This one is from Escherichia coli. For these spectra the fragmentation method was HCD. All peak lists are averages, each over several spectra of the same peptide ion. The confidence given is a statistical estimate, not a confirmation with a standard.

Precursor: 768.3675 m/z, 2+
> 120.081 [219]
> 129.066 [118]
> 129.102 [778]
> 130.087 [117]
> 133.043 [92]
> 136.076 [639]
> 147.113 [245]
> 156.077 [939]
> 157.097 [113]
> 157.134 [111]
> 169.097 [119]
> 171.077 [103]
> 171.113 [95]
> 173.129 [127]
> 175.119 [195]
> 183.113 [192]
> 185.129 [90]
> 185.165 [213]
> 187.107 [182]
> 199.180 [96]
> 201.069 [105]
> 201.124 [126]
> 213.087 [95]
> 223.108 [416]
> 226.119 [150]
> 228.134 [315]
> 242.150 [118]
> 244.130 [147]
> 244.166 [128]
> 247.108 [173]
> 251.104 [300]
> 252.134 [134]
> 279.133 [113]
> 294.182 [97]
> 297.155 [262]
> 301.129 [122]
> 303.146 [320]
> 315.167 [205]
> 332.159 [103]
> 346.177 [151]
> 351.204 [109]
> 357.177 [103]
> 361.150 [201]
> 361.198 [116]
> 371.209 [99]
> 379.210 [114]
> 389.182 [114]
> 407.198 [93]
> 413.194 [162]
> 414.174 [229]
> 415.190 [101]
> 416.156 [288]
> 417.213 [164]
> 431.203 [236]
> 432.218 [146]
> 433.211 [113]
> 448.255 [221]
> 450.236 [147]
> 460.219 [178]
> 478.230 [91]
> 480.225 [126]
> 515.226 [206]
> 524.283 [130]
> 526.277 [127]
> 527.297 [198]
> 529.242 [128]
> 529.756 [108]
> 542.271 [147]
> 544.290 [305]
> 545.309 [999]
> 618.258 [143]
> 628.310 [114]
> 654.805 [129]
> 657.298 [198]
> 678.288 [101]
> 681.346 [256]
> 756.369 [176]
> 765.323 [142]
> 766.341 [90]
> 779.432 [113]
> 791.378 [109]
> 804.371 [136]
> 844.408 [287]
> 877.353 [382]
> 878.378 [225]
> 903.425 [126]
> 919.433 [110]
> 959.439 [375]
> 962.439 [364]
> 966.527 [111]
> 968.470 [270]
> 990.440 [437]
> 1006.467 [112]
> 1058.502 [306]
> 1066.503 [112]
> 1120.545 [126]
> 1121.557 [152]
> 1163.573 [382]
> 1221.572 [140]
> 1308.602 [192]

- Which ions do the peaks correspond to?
  y1 (156.077) | y2 (303.146) | y3 (431.203) | y4 (544.290) | y5 (681.346) | y6 (844.408) | y7 (959.439) | y7 2+ (480.225) | y8 (1058.502) | y8 2+ (529.756) | y9 (1221.572) | y10 (1308.602) | y10 2+ (654.805) | b2 (129.066) | b3 (228.134) | b4 (315.167) | b5 (478.230) | y3-H2O (413.194) | y3-NH3 (414.174) | y4-H2O (526.277) | b4-H2O (297.155) | b5-H2O (460.219) | a5 (450.236) | GVS-H2O internal (226.119) | GVS internal (244.130) | HIQ internal (379.210) | GVSY internal (407.198) | DYH internal (416.156) | VDYH internal (515.226) | DYHI internal (529.242) | YHIQ internal (542.271) | imm. F (120.081) | imm. Y (136.076)

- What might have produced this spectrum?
  AGVSYVDYHIQFH
How sure: 0.99
Not ruled out: n/a

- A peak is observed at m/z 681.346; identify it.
  What appears at m/z 681.346 is y5, namely the last 5 residues (HIQFH), charge 1+.

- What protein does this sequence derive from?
  Xaa-Pro dipeptidase (pepQ, P21165), residues 290 to 302.

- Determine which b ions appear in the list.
  b2, b3, b4 and b5.

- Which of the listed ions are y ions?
  y1, y2, y3, y4, y5, y6, y7, y8, y9 and y10.